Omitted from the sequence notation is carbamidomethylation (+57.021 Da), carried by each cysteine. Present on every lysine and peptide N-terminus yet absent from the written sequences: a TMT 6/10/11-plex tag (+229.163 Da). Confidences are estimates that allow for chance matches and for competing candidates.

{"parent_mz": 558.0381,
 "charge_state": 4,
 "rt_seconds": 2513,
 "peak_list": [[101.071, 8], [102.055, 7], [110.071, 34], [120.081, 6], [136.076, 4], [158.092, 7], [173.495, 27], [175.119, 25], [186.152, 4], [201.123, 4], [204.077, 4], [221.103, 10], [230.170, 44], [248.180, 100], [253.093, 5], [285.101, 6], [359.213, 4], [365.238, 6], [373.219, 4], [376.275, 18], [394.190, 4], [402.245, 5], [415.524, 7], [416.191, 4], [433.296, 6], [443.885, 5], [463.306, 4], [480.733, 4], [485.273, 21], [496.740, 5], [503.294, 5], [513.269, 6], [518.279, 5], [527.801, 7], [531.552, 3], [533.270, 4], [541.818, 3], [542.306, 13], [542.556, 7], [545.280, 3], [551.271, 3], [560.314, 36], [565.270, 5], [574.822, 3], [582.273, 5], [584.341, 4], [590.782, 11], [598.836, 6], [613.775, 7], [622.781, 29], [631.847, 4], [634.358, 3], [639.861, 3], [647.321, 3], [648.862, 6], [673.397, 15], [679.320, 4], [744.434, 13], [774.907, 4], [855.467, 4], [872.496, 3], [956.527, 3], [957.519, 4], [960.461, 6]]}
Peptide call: M(ox)HTTFEHDIQALGTQVR, 0.99
Modified residues: oxidation on M1 | Precursor error: +1.0 ppm | Measured neutral mass: 2228.123 Da | Residues the ladder does not order: M1-E6, Q15-V16
Ion assignments:
101.07: immonium Q
102.06: immonium E
110.07: immonium H
120.08: immonium F
158.09: y1-NH3
175.12: y1
230.17: intact tag
402.25: y3
415.52: b8+++
496.74: b6++
503.29: y4
542.31: y5-H2O
560.31: y5
565.27: b7++
613.78: b8-H2O++
622.78: b8++
673.40: y6
679.32: b9++
744.43: y7
855.47: y8-NH3
872.50: y8

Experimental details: Species sampled: Sus scrofa domesticus. Experimental condition: strain: Large White; material: myocardial tissue. The peptides come from proteins digested with trypsin. Instrument used: Orbitrap Fusion. Fragmentation used: HCD.